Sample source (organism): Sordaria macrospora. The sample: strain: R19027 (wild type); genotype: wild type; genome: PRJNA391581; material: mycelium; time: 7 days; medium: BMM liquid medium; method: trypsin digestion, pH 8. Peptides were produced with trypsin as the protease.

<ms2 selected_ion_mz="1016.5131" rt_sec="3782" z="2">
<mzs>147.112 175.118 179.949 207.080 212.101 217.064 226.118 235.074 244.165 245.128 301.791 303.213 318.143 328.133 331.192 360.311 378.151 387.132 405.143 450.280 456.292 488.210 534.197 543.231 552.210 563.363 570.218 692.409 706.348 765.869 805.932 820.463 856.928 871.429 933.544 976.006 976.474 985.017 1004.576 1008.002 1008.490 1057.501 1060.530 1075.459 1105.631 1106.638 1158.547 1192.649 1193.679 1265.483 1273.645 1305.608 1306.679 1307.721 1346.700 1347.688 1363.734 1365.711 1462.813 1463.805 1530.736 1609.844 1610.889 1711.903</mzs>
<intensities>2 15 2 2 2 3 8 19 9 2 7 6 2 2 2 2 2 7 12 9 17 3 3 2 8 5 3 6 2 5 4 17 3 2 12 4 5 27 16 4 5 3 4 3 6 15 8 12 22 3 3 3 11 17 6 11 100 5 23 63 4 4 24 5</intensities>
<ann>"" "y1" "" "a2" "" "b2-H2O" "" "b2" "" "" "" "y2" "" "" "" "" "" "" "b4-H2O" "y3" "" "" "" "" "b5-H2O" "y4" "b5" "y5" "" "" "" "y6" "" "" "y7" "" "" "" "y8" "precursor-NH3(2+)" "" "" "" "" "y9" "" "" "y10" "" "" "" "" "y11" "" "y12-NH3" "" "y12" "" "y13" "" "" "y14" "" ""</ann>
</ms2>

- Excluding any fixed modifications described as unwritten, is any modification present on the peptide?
  Yes (oxidation on M1).

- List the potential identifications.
  M(ox)SSTFVGNSTAIQELFKR (very high, 99%)

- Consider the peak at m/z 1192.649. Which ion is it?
  What appears at m/z 1192.649 is y10, namely the last 10 residues (STAIQELFKR), charge 1+.